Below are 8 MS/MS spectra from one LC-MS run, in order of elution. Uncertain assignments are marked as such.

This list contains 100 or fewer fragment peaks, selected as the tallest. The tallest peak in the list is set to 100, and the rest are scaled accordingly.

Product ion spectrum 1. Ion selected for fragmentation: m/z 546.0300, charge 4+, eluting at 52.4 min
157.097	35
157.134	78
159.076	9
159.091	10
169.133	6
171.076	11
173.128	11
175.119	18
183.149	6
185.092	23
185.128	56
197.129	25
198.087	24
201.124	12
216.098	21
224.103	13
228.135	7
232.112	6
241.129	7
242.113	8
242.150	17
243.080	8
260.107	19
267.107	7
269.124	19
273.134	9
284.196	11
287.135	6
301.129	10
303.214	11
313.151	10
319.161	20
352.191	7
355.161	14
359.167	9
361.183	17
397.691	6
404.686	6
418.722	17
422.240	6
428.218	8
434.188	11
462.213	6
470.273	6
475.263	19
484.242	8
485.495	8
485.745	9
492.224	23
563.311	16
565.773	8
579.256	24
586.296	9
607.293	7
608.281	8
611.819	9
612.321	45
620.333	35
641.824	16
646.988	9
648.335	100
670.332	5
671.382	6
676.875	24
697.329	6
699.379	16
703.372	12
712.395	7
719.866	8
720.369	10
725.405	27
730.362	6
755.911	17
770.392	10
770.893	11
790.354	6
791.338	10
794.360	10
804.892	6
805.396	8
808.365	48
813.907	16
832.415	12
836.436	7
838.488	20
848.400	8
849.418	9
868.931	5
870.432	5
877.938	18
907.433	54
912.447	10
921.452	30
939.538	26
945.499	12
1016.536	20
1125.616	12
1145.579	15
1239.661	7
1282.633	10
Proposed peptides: no peptide assigned
Seems to contain ions of: GASAINWTLIHGDRK [z=3] - b3 216.10, b4 287.14, y2 303.21, y4 475.26, y5 612.32, y6 725.41, y7 838.49, y8 939.54, y9 1125.62, y10 1239.66

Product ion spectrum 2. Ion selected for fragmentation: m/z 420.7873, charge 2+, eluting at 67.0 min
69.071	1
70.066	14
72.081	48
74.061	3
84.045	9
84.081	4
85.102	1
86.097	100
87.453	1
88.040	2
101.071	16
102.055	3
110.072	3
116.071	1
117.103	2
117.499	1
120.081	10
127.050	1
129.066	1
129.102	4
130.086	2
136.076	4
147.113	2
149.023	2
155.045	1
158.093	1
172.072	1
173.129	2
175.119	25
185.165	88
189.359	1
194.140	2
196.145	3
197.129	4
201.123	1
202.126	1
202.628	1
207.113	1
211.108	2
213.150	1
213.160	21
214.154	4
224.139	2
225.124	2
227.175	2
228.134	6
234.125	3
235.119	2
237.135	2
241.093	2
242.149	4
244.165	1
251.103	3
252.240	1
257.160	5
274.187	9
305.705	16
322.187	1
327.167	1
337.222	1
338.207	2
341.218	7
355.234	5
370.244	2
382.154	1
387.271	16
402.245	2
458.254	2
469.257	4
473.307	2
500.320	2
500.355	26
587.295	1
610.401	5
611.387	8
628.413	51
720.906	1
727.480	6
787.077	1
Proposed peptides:
1. LVQLLVR: 95%
Modified residues: none
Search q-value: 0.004
Residues the ladder does not order: none
Peak labels:
immonium V: 72.08
immonium Q-NH3: 84.05
immonium L/I: 86.10
immonium Q: 101.07
y1-NH3: 158.09
y1: 175.12
a2: 185.17
b2: 213.16
int. QL-CO: 214.15
int. LL: 227.18
int. VQ: 228.13
int. QL: 242.15
y2-NH3: 257.16
y2: 274.19
b3: 341.22
int. QLL: 355.23
y3-NH3: 370.24
y3: 387.27
y4: 500.36
y5-NH3: 611.39
y5: 628.41
y6: 727.48

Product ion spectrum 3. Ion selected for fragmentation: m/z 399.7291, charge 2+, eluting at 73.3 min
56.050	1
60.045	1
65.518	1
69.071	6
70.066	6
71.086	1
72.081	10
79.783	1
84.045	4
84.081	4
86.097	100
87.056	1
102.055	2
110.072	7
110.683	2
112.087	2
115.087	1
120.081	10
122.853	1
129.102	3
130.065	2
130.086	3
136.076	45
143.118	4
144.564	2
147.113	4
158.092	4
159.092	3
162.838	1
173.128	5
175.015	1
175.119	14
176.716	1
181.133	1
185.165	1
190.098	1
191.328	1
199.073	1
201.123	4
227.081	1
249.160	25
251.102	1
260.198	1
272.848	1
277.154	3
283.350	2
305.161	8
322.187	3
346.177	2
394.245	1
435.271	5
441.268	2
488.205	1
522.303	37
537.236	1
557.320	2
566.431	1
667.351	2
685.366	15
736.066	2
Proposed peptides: no peptide assigned

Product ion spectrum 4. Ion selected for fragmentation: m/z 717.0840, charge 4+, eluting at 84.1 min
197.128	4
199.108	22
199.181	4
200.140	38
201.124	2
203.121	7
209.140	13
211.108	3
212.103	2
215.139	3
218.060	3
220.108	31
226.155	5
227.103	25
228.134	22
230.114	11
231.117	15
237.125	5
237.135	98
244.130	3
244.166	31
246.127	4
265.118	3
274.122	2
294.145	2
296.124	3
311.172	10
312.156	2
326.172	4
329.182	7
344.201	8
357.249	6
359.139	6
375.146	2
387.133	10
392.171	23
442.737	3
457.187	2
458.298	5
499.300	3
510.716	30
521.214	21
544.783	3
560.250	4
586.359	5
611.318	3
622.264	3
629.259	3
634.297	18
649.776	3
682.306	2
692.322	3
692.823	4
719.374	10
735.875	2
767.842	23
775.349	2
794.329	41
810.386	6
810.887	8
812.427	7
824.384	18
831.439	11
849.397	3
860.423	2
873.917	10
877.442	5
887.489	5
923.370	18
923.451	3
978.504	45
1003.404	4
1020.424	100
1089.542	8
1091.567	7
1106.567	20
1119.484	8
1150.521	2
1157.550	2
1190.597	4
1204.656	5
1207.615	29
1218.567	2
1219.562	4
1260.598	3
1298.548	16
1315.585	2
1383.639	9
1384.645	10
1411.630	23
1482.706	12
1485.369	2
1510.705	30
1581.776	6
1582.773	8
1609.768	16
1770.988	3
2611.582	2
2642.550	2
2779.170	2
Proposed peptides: no confident match
Seems to contain ions of: NLTQFNMQTLPK [z=2] - b2 228.13, y2 244.17, b3 329.18, y3 357.25, y4 458.30, y5 586.36, y7 831.44, b7 849.40, y8 978.50, y9 1106.57, y10 1207.62

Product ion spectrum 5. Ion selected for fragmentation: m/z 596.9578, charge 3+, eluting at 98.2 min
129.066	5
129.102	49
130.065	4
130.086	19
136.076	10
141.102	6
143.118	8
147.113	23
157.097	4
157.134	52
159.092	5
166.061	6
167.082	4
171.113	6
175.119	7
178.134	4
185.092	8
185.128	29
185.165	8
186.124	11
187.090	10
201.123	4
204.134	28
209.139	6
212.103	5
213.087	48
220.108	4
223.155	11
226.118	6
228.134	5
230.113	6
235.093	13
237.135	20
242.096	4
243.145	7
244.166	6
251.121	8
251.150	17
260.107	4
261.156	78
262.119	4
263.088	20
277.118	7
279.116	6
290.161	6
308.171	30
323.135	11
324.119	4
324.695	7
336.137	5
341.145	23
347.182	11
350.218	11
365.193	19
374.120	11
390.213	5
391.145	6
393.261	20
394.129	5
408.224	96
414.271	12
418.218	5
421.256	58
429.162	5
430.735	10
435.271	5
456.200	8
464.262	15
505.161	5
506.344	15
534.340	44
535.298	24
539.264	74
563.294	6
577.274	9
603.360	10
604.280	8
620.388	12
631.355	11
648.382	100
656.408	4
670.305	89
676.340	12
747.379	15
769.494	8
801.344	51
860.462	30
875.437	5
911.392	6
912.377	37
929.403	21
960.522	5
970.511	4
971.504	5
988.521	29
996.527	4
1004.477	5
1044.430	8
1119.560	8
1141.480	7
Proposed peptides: unknown

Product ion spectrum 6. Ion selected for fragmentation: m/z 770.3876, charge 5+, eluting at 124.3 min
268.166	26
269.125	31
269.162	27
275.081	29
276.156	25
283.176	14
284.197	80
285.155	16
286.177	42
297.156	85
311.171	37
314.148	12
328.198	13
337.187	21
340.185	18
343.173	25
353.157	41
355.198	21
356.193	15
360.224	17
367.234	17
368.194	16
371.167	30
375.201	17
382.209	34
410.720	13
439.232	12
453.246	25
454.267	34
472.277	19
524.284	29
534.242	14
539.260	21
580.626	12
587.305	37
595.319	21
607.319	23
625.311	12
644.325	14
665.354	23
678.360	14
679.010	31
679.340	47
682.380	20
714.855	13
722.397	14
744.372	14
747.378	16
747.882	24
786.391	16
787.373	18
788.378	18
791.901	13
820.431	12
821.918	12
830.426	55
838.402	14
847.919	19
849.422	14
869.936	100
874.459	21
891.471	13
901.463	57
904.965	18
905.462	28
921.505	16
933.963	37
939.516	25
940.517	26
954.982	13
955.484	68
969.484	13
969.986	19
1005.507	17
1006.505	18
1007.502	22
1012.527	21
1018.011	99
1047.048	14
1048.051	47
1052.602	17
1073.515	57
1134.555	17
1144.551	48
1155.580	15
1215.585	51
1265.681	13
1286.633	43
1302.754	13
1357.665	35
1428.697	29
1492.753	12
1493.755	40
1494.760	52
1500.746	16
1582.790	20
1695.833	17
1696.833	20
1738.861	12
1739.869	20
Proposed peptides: unidentified

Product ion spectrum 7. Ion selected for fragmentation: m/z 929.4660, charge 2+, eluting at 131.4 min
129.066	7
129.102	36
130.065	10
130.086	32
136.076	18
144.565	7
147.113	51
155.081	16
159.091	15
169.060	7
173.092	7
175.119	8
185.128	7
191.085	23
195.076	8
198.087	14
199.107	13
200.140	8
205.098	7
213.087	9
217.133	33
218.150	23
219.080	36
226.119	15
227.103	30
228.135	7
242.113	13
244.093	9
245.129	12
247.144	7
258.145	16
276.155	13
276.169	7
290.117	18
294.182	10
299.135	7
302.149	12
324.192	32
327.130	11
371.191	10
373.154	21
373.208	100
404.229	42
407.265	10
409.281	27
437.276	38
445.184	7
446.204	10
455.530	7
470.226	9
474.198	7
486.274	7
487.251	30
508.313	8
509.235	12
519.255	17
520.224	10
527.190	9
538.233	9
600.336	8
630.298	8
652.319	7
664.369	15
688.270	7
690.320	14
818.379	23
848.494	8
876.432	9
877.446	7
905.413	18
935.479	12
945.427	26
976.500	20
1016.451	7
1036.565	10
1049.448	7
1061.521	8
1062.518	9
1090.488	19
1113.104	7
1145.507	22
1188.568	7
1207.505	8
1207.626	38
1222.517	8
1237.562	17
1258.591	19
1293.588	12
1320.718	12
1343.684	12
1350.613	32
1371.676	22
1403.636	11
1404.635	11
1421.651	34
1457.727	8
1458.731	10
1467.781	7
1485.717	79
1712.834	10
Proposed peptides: no peptide assigned

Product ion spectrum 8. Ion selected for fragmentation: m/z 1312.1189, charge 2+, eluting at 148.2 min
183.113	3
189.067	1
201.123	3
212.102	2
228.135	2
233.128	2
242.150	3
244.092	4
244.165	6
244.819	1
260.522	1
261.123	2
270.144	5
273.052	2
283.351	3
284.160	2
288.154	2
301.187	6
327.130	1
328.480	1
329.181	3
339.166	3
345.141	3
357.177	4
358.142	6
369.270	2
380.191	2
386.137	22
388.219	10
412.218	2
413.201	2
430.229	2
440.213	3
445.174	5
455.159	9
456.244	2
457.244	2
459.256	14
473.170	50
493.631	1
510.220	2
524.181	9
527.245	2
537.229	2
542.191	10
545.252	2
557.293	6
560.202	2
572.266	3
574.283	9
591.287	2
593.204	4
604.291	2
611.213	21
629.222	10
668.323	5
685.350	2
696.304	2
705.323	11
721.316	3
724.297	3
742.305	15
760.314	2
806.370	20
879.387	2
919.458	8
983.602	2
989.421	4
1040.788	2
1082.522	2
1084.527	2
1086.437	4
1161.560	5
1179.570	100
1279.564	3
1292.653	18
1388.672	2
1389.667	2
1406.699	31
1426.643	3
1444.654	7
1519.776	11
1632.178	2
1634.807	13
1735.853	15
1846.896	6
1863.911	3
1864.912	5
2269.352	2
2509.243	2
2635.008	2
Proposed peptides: none found

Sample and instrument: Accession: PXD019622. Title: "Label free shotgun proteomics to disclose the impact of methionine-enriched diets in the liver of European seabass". Sample from Dicentrarchus labrax. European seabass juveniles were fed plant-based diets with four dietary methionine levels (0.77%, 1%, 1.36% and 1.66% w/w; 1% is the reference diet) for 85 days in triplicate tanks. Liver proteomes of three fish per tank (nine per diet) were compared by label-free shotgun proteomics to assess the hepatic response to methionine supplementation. Protein cleavage by trypsin. The measurements were made on Q Exactive.